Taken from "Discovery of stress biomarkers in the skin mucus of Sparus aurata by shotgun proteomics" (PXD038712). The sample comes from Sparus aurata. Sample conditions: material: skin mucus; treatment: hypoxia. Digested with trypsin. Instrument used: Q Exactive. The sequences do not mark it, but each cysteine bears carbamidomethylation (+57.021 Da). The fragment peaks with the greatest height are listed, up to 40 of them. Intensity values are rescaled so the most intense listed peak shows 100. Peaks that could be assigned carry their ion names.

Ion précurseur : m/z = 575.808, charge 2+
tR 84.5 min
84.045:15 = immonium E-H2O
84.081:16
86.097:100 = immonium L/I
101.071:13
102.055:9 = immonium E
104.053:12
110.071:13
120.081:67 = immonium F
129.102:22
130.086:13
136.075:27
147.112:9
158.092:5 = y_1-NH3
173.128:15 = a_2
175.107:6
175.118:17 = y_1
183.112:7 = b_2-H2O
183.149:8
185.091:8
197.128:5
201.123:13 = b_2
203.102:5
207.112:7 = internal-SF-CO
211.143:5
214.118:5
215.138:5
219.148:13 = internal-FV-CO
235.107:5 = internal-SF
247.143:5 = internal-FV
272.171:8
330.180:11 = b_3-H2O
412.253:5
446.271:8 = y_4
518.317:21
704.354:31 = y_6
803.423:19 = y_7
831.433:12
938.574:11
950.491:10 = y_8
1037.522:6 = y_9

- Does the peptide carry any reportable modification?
  No, there is none to report.

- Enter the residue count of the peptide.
  Number of residues: 10.

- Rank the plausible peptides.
  LSFVEESLAR (0.99)